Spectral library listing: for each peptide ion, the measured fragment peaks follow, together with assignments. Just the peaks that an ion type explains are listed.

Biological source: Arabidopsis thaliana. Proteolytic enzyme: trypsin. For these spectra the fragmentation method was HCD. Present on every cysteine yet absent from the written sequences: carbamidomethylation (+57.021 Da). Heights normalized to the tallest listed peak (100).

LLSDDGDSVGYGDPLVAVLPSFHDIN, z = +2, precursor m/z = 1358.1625
199.180	12	a2
227.175	8	b2
288.082	7	int DDG
310.212	5	int PLV
318.093	6	int SDD
366.178	7	int HDI
375.116	6	int SDDG
381.250	11	int PLVA
400.163	10	int FHD
403.110	5	int DDGD
469.220	13	int PSFH
480.319	11	int PLVAV
481.204	5	y4-NH3
487.197	5	int SFHD
498.232	30	y4
584.247	51	int PSFHD
601.282	4	b6
645.304	10	y5
697.331	53	int PSFHDI
716.318	8	b7
732.332	6	y6
785.332	10	b8-H2O
803.340	6	b8
812.361	22	y7-NH3
829.384	100	y7
884.399	8	b9-H2O
902.421	4	b9
925.445	9	y8-NH3
942.469	47	y8
959.443	4	b10
1041.537	12	y9
1095.553	5	y10-NH3
1112.573	26	y10
1211.641	5	y11
1404.764	4	y13-NH3
1421.776	27	y13
1593.819	7	y15
1594.827	8	y15 M+1
1813.902	7	y17
Reliability: 0.99

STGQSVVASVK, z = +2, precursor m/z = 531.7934
129.102	72	y1-H2O
130.086	29	y1-NH3
147.112	70	y1
161.092	81	a2
171.076	38	b2-H2O
189.086	79	b2
228.097	25	b3-H2O
240.134	15	int VAS-H2O
246.180	20	y2
255.109	10	int GQS-H2O
258.146	11	int VAS
273.120	13	int GQS
286.176	13	int SVV
287.135	10	int TGQ
333.213	37	y3
357.213	12	int SVVA
372.186	6	int GQSV
386.238	7	y4-H2O
400.239	9	y8-H2O^2+
404.250	59	y4
503.318	65	y5
602.387	30	y6
689.419	100	y7
800.455	12	y8-NH3
817.477	15	y8
857.472	21	y9-NH3
874.496	75	y9
Reliability: 0.99

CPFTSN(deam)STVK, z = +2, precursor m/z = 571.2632
120.080	36	Imm-F
129.102	100	y1-H2O
130.086	37	y1-NH3
133.043	34	a1
147.113	90	y1
230.094	13	a2
246.182	22	y2
347.229	11	y3
405.159	37	b3
434.259	45	y4
549.286	33	y5
636.324	40	y6
690.249	14	b6-H2O
737.371	53	y7
866.429	17	y8-H2O
884.435	39	y8
Reliability: 0.99